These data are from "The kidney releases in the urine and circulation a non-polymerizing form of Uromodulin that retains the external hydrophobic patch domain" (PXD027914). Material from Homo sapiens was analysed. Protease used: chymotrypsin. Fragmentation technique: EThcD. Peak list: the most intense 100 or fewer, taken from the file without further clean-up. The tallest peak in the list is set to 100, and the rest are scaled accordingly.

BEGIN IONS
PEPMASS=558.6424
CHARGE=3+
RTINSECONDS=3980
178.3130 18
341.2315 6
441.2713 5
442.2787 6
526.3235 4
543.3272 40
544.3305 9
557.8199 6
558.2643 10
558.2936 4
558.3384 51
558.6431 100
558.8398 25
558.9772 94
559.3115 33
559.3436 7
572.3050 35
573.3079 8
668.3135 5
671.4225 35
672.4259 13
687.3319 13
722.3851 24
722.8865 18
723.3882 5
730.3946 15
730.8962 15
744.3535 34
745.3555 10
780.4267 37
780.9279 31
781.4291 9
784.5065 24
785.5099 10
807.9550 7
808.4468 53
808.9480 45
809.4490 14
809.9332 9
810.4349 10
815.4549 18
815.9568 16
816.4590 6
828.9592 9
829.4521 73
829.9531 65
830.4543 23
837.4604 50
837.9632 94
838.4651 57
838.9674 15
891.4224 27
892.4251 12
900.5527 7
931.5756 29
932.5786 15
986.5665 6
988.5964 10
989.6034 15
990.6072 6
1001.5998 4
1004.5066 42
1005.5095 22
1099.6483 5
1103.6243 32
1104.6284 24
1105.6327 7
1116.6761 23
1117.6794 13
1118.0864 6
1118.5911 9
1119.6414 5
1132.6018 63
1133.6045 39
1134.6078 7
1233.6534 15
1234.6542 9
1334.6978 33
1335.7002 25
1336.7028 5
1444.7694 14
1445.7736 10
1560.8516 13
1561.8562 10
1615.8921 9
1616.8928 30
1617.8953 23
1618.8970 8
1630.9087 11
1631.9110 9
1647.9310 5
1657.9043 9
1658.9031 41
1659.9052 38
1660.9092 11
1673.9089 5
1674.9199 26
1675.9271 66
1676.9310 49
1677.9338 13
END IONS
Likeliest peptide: TINPEDGFIKTTKPL
Posterior probability: 0.99
Molecular formula: C76H124N18O24; Precursor mass error: +1.1 ppm; Cleavages seen: 10 of 14; Organism: Homo sapiens; Measured neutral mass: 1672.905 Da; Residues the ladder does not order: T1-I2, N3-E5, K13-P14
Marked peaks:
- 559.3436: y5
- 1119.6414: y10
- 730.3946: y13++
- 341.2315: z3
- 442.2787: z4
- 543.3272: z5
- 671.4225: z6
- 784.5065: z7
- 931.5756: z8
- 988.5964: z9
- 1103.6243: z10
- 722.3851: z13++
- 572.3050: c5
- 687.3319: c6
- 744.3535: c7
- 891.4224: c8
- 1004.5066: c9
- 1132.6018: c10
- 1233.6534: c11
- 1334.6978: c12
- 780.4267: c14++
- 441.2713: y4-NH3
- 672.4259: z6+H
- 785.5099: z7+H
- 932.5786: z8+H
- 989.6034: z9+H
- 1104.6284: z10+H
- 1444.7694: z13+H
- 558.6431: prec+++
- 837.4604: prec++
- 1673.9089: prec
- 544.3305: z5 M+1
- 558.9772: prec+++ M+1
- 559.3115: prec+++ M+2
- 573.3079: c5 M+1
- 722.8865: z13++ M+1
- 723.3882: z13++ M+2
- 730.8962: y13++ M+1
- 745.3555: c7 M+1
- 780.9279: c14++ M+1
- 781.4291: c14++ M+2
- 837.9632: prec++ M+1
- 838.4651: prec++ M+2
- 838.9674: prec++ M+3
- 892.4251: c8 M+1
- 990.6072: z9+H M+1
- 1005.5095: c9 M+1
- 1105.6327: z10+H M+1
- 1133.6045: c10 M+1
- 1134.6078: c10 M+2
- 1234.6542: c11 M+1
- 1335.7002: c12 M+1
- 1336.7028: c12 M+2
- 1445.7736: z13+H M+1